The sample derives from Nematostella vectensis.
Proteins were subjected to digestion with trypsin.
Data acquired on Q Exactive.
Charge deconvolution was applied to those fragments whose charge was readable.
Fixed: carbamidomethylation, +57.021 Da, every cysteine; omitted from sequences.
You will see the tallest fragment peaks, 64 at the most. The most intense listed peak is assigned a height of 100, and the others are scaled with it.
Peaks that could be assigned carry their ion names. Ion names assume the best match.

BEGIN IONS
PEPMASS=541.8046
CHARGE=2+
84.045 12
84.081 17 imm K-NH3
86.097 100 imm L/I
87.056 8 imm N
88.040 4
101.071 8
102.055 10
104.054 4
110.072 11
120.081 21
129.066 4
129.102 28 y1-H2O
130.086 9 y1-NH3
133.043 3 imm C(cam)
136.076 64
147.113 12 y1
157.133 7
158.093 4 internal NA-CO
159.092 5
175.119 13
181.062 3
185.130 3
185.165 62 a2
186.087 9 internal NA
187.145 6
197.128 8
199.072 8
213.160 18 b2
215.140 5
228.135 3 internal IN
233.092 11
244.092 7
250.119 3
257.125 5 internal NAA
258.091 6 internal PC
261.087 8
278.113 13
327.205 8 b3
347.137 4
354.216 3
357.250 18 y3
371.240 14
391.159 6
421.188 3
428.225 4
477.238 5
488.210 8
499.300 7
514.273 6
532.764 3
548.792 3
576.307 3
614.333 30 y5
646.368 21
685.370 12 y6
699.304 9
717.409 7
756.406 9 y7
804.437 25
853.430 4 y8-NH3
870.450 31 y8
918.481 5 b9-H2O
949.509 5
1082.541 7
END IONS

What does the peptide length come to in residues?
It contains 10 residues.

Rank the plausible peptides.
VINAAPCPLK
Estimated probability: 0.99
Runners-up: nothing close

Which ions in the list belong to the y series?
y1, y3, y5, y6, y7 and y8.